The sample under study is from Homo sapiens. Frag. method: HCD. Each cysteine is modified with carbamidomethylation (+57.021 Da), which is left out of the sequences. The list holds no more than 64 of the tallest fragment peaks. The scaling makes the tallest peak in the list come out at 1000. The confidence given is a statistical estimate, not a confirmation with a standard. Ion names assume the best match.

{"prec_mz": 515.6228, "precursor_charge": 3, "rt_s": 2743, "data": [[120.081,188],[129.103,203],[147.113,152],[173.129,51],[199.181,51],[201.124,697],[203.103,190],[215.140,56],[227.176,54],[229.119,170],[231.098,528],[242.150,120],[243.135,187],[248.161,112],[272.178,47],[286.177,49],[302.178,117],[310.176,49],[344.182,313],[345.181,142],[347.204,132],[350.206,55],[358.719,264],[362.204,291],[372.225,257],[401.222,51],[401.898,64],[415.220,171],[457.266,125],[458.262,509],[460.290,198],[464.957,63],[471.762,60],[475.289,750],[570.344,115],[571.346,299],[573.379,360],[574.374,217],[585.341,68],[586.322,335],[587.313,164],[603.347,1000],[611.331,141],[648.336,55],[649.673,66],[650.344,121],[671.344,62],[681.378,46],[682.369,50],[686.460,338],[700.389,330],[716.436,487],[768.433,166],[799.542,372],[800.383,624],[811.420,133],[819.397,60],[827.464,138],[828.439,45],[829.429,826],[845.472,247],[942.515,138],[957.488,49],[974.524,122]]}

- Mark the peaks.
  129.103: y1-18; 147.113: y1; 199.181: int(IL-28); 215.140: int(EI-28); 227.176: int(IL); 242.150: int(LQ); 243.135: int(EI); 248.161: y2; 286.177: b5^2; 302.178: y5^2; 345.181: b3; 350.206: y6-17^2; 358.719: y6^2; 362.204: y3; 415.220: b7^2; 458.262: b4; 471.762: b8^2; 475.289: y4; 571.346: b5; 585.341: y5-18; 586.322: y5-17; 603.347: y5; 700.389: b6; 716.436: y6; 811.420: b7-18; 827.464: y7-18; 828.439: y7-17; 829.429: b7; 845.472: y7; 942.515: b8; 957.488: y8-17; 974.524: y8

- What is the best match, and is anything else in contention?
  SKEILEELQLNTK (prob. 99%)

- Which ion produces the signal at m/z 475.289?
  The ion y4 gives the peak at m/z 475.289; it corresponds to the last 4 residues (LNTK), charge 1+.